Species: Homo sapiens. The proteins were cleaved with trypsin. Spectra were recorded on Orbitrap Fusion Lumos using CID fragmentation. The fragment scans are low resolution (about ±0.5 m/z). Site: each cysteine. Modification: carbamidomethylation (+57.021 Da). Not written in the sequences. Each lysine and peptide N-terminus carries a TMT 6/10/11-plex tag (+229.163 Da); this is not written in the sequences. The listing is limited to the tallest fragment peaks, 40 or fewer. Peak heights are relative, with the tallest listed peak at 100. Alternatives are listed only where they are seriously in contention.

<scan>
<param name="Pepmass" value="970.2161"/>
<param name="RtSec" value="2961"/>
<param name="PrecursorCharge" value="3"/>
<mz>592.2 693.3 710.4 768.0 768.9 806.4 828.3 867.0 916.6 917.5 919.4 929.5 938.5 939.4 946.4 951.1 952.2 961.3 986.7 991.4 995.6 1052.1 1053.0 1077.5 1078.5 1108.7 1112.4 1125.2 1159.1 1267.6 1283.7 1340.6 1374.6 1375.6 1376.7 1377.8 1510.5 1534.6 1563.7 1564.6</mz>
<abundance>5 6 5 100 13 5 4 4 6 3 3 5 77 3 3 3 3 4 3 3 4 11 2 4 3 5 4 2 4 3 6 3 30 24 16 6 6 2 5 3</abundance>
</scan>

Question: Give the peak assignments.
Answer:
592.2 → y3+ +SEK
693.3 → y4+ +T
806.4 → y5+ +L
919.4 → y6+ +L
1077.5 → y8+ +SA
1374.6 → y11+ +PTV
1125.2 → y17++
1283.7 → y19++ +WM
710.4 → b8++
1534.6 → b9+ +D
768.0 → b9++
867.0 → b11++ +PT
916.6 → b12++ +V
995.6 → b14++ +SA
1052.1 → b15++ +L
1108.7 → b16++ +L
1159.1 → b17++ +T
1078.5 → y8+ M+1
1375.6 → y11+ M+1

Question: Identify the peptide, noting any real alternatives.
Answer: LWMAAMKEDPTVSALLTSEK
Confidence: 0.99
Close rivals: nothing close